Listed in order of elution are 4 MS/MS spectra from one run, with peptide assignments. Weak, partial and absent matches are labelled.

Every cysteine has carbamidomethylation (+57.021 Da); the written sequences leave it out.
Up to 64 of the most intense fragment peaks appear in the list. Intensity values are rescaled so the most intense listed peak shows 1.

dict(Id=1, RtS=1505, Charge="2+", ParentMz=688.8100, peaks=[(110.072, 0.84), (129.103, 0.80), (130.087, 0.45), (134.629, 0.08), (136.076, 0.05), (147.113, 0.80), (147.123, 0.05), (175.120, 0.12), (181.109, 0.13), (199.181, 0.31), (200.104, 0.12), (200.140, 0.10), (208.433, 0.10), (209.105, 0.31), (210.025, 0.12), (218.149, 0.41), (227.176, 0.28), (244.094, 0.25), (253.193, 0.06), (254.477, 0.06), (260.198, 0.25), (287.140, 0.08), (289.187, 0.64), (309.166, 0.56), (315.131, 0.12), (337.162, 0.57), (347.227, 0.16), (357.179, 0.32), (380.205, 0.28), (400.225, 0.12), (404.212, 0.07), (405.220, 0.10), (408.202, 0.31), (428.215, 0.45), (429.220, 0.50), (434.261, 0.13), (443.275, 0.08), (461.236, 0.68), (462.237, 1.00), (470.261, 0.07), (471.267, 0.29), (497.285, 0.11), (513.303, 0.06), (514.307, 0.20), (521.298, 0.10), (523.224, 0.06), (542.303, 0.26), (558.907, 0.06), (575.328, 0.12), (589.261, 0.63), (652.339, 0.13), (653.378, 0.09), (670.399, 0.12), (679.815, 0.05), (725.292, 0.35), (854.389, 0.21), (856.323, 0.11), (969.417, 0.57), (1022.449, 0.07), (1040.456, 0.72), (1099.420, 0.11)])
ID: unknown
Precursor neutral mass: 1375.605 Da

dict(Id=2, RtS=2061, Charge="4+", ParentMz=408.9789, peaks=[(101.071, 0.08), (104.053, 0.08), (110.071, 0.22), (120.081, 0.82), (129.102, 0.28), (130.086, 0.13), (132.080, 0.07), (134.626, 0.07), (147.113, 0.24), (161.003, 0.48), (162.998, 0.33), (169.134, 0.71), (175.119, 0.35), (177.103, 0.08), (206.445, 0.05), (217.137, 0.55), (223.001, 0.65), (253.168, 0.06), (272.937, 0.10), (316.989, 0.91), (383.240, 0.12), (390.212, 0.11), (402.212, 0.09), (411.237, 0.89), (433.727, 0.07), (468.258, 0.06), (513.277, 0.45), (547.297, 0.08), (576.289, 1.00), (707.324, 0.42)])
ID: no reliable match
Precursor neutral mass: 1631.886 Da

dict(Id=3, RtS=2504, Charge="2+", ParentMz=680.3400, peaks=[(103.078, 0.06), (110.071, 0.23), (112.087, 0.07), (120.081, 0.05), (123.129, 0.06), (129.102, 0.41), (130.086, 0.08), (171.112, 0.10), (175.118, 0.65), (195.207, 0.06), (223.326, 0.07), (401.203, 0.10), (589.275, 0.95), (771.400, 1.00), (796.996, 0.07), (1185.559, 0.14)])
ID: [+42.0106]-SSLAVRDPAMDR
Confidence: fair, 70%
Precursor neutral mass: 1358.665 Da
Fragment ions:
m/z 771.400: b7
m/z 589.275: y5
m/z 175.118: y1
m/z 1185.559: b11
m/z 171.112: int. AV
m/z 401.203: b4
m/z 112.087: imm. R-NH3

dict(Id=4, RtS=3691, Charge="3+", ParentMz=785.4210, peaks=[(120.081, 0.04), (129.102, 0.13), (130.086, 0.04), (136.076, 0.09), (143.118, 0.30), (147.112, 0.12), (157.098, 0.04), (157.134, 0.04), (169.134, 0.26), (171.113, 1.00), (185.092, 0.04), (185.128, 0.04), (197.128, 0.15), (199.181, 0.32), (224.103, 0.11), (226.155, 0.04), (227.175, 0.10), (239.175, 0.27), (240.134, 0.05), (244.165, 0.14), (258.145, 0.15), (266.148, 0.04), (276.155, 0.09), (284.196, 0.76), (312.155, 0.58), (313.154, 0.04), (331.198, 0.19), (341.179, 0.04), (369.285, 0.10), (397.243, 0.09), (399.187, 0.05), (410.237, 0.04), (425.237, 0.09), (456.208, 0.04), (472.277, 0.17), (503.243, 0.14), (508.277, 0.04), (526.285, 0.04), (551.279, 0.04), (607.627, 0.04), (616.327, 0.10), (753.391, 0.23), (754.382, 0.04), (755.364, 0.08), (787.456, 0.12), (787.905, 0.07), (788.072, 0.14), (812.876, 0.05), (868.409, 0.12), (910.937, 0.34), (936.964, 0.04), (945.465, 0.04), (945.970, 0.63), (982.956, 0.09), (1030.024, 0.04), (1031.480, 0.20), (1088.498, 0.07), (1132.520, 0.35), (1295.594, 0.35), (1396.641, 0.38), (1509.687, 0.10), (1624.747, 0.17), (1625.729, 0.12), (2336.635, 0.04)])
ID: no peptide assigned
Precursor neutral mass: 2353.241 Da

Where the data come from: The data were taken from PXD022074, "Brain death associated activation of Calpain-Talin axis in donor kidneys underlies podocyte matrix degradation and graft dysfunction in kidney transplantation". Organism: Homo sapiens. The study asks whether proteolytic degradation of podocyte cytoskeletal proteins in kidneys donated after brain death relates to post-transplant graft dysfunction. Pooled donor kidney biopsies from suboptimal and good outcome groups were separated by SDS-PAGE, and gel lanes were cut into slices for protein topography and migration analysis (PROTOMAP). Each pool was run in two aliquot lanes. Experimental condition: run type: fraction series; material: kidney cortex biopsy, pooled; fraction: gel slice 10. Digestion enzyme: trypsin. Mass spectrometer: Q Exactive HF.